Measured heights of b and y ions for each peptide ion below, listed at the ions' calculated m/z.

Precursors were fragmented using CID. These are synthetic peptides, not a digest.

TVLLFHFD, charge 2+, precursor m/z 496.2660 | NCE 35
201.123	320	b2
281.113	30	y2
314.207	150	b3
396.208	90	y6²⁺
418.172	40	y3
427.292	130	b4
429.747	20	b7²⁺
565.241	270	y4
574.360	10	b5
678.325	220	y5
711.419	30	b6
791.409	999	y6

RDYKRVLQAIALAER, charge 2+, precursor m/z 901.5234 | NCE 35
272.135	30	b2
559.320	10	y5
563.294	20	b4
657.886	10	b11²⁺
714.428	10	b12²⁺
719.395	10	b5
743.441	20	y7
749.946	30	b13²⁺
765.959	400	y13²⁺
814.468	999	b14²⁺
823.473	789	y14²⁺
871.500	539	y8
984.584	30	y9
1083.652	60	y10
1239.753	20	y11
1498.885	30	b13
1530.911	90	y13
1627.928	200	b14
1645.938	10	y14

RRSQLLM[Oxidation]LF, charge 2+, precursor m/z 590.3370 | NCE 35
279.170	139	y2
313.210	139	b2
321.196	28	b5²⁺
377.738	97	b6²⁺
400.242	28	b3
426.206	83	y3
451.255	347	b7²⁺
507.797	999	b8²⁺
512.286	55	y8²⁺
528.300	111	b4
539.290	42	y4
641.384	28	b5
652.374	28	y5
754.468	55	b6
780.432	28	y6
867.464	55	y7
901.504	153	b7
1014.588	402	b8

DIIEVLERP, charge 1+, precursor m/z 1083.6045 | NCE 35
342.202	20	b3
471.245	80	b4
514.298	10	y4
570.313	80	b5
613.367	210	y5
683.397	50	b6
742.409	20	y6
812.440	40	b7
855.493	40	y7
968.541	999	b8

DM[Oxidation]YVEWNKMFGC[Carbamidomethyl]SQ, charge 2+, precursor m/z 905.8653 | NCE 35
263.070	40	b2
394.139	80	y3
426.133	240	b3
429.186	10	y7²⁺
451.161	280	y4
525.201	240	b4
598.229	480	y5
654.244	220	b5
680.789	20	b10²⁺
693.302	10	y11²⁺
709.299	30	b11²⁺
729.269	260	y6
774.834	70	y12²⁺
789.315	90	b12²⁺
832.831	170	b13²⁺
840.323	280	b6
848.352	70	y13²⁺
857.364	340	y7
954.366	200	b7
971.407	450	y8
1082.461	180	b8
1157.487	549	y9
1213.502	689	b9
1286.529	629	y10
1360.570	999	b10
1385.598	110	y11
1417.592	190	b11
1548.661	70	y12
1577.622	370	b12
1664.654	110	b13

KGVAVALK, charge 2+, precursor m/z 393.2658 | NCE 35
147.113	130	y1
186.124	10	b2
228.152	40	b5²⁺
260.197	60	y2
285.192	30	b3
300.708	20	y6²⁺
320.213	10	b7²⁺
329.218	10	y7²⁺
331.234	90	y3
356.229	40	b4
430.302	40	y4
455.298	60	b5
501.340	110	y5
526.335	90	b6
600.408	90	y6
639.419	300	b7
657.429	999	y7

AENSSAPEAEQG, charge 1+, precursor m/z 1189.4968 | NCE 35
560.231	20	b6
630.273	999	y6
701.310	180	y7
786.326	60	b8
788.342	40	y8
857.364	100	b9
875.374	40	y9
986.406	240	b10
989.417	90	y10
1114.465	270	b11

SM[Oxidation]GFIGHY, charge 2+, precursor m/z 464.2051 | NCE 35
182.081	70	y1
235.075	240	b2
292.096	50	b3
319.140	30	y2
373.668	110	b7²⁺
376.162	250	y3
420.689	150	y7²⁺
439.165	110	b4
489.246	250	y4
552.249	80	b5
609.270	10	b6
636.314	80	y5
693.336	999	y6
746.329	60	b7

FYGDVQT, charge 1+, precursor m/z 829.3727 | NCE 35
248.124	20	y2
311.139	40	b2
347.193	30	y3
368.160	20	b3
462.219	20	y4
483.187	180	b4
519.241	70	y5
582.256	869	b5
682.304	90	y6
710.314	999	b6

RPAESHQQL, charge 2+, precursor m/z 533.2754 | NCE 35
254.161	60	b2
260.160	30	y2
325.198	20	b3
371.180	60	y6²⁺
388.219	60	y3
403.699	220	b7²⁺
454.241	180	b4
455.225	60	y8²⁺
467.728	999	b8²⁺
525.278	140	y4
541.273	30	b5
612.310	30	y5
678.332	290	b6
806.390	280	b7
812.390	40	y7
909.442	30	y8

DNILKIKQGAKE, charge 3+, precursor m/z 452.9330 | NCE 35
148.060	50	y1
202.611	30	y4²⁺
230.077	360	b2
266.640	60	y5²⁺
276.155	30	y2
330.687	100	y6²⁺
343.161	120	b3
347.193	20	y3
387.229	220	y7²⁺
404.214	180	y4
413.263	30	b7²⁺
456.245	10	b4
477.293	50	b8²⁺
507.819	869	y9²⁺
532.273	110	y5
541.322	140	b10²⁺
564.361	999	y10²⁺
584.340	20	b5
605.369	470	b11²⁺
621.382	50	y11²⁺
660.367	40	y6
697.424	50	b6
773.452	70	y7
825.519	50	b7